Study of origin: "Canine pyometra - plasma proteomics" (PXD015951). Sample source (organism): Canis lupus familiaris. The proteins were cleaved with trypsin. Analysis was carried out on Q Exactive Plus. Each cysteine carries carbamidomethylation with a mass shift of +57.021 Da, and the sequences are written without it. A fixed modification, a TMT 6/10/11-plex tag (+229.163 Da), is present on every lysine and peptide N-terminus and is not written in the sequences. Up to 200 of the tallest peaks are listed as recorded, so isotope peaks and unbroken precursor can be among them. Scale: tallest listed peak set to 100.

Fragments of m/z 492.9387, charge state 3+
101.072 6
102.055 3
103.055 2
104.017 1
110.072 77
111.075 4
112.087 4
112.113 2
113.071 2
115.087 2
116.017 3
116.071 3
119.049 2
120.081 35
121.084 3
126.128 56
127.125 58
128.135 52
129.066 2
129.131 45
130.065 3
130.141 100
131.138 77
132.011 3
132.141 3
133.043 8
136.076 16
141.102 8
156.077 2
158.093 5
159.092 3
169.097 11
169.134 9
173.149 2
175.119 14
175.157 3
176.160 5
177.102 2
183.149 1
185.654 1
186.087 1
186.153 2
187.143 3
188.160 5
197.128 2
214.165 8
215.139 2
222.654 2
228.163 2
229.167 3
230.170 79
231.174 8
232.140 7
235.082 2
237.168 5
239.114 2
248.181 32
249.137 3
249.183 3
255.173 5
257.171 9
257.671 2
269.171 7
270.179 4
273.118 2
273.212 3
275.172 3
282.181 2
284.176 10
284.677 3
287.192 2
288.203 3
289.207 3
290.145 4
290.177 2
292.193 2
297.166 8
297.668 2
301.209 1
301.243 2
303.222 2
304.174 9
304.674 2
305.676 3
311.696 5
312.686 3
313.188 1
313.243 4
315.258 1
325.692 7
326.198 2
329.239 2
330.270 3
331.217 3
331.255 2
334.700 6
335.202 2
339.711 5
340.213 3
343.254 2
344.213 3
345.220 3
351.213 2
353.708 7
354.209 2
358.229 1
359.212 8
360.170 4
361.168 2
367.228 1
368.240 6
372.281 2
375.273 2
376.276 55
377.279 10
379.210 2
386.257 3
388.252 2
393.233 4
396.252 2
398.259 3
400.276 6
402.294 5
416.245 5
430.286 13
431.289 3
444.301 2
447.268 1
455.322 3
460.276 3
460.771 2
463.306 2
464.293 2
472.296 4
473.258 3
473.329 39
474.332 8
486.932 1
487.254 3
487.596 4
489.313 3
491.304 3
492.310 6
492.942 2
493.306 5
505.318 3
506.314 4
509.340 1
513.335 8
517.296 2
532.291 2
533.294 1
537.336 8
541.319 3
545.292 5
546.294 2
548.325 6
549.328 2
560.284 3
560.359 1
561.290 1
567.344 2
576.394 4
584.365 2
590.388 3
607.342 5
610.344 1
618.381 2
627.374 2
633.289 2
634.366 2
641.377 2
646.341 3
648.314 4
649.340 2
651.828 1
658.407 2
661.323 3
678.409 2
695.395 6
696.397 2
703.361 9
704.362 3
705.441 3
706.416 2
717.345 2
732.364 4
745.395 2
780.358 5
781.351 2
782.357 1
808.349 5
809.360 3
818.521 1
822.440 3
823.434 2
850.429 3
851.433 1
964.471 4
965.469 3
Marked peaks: 376.276 (y1); 513.335 (y2); 257.171 (y2^2); 627.374 (y3); 545.292 (b2); 646.341 (b3); 703.361 (b4); 850.429 (b5); 964.471 (b6); 305.676 (y3-17^2); 379.210 (y4-17^2); 388.252 (a1); 517.296 (a2); 822.440 (a5); 486.932 (precursor-18^3); 102.055 (immonium E); 110.072 (immonium H); 120.081 (immonium F); 159.092 (immonium W); 230.170 (whole tag); 126.128 (reporter); 127.125 (reporter); 128.135 (reporter); 129.131 (reporter); 130.141 (reporter); 131.138 (reporter); 111.075 (immonium H isotope); 121.084 (immonium F isotope); 132.141 (reporter isotope); 231.174 (whole tag isotope); 257.671 (y2^2 isotope); 377.279 (y1 isotope); 546.294 (b2 isotope); 704.362 (b4 isotope); 851.433 (b5 isotope); 965.469 (b6 isotope)
Potential peptides:
- WETGFNHK, probability 0.99
PTMs: only the fixed ones
Elemental formula: C63[13C]8H103N15[15N]2O17
Monoisotopic mass: 1475.7927 Da
Cleavages seen: 6 of 7
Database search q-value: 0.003
Neutral mass: 1475.794 Da
Residues the ladder does not order: W1-E2